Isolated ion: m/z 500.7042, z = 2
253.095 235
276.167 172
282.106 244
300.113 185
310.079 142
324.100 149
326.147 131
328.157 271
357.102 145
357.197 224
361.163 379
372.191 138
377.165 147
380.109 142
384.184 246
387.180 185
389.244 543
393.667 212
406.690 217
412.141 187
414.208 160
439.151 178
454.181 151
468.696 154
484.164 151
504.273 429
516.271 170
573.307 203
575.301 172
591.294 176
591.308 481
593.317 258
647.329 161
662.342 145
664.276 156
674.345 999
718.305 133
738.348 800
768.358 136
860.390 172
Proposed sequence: DM[Oxidation]M[Oxidation]SDLTR [99%]
Chemical formula: C37H65N11O17S2
Theoretical neutral mass: 999.4001 Da
Precursor error: -6.3 ppm
Intensity explained: 41%
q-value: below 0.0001
Protein: Engulfment and cell motility protein 1 (Elmo1, Q8BPU7)
Organism: Mus musculus
Precursor neutral mass: 999.394 Da
Order taken from the database: D1-M2, T7-R8
Annotation: 276.167: y(2)+; 361.163: y(6)-NH3++; 389.244: y(3)+; 504.273: y(4)+; 573.307: y(5)-H2O+; 591.308: y(5)+; 674.345: y(6)-CH4SO+; 738.348: y(6)+

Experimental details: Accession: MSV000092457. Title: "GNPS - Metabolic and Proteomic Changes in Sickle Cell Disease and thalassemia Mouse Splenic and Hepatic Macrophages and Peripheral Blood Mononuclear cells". organism=Mus musculus. Experimental condition: material: spleen macrophages; health: beta-thalassemia; genotype: Hbbth3/+ (heterozygous beta1/beta2 globin deletion). Proteins were proteolysed with trypsin. Run on timsTOF Pro 2.